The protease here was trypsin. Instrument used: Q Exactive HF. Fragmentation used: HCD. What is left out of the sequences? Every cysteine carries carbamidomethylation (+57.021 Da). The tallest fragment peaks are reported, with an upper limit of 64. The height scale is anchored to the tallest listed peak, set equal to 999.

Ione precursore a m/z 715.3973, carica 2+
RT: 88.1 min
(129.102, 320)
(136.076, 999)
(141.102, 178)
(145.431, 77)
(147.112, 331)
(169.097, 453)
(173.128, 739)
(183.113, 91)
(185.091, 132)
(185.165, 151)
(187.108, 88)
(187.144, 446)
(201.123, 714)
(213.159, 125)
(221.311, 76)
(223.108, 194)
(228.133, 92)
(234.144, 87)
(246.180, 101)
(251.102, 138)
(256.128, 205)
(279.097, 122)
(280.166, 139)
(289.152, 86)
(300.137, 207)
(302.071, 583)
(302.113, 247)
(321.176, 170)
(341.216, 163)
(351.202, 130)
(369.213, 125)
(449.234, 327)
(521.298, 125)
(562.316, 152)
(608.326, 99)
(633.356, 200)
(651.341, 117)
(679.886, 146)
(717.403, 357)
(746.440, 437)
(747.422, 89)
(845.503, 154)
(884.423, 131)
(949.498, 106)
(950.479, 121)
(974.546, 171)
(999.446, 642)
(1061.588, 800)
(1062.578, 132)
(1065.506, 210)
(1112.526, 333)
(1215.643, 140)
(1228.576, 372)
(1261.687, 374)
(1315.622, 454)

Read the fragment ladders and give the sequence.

The neutral mass of the precursor (m/z 715.3973, 2+) is 1428.780 Da.

y series, C-terminal residue first, counted from water plus a proton (19.018):
y1 147.112: +128.094 = K
y2 234.144: +87.032 = S
y3 321.176: +87.032 = S
y4 449.234: +128.058 = Q
y5 562.316: +113.082 = L/I
y6 633.356: +71.040 = A
y7 746.440: +113.084 = L/I
y8 845.503: +99.063 = V
y9 974.546: +129.043 = E
y10 1061.588: +87.042 = S
y12 1261.687: +200.099 = a gap consistent with A + E, or L/I + S, or T + V
Going from the last y ion to the whole peptide (MH+): 168.10 = a gap consistent with A + P

b ions in order from the N-terminus, measured from a proton (1.007):
b2 169.097: +168.090 = a gap consistent with A + P
b3 256.128: +87.031 = S
b4 369.213: +113.085 = L/I

Combined: [168.090]SLSEVLALQSSK. These steps give only the mass of each gap. Leu and Ile weigh the same, so both are written L.

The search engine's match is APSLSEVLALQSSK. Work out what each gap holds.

The gap of 168.090 is AP, calculated 168.090.
Peptide mass: 1428.782 Da (calculated).

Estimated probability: 99%
Ions assigned:
y(1)-H2O 129.102
a(2) 141.102
y(1) 147.112
b(2) 169.097
a(3) 228.133
y(2) 234.144
b(3) 256.128
y(3) 321.176
a(4) 341.216
b(4)-H2O 351.202
b(4) 369.213
y(4) 449.234
y(5) 562.316
y(6) 633.356
y(13)++ 679.886
y(7) 746.440
y(8) 845.503
y(9) 974.546
y(10) 1061.588
y(12) 1261.687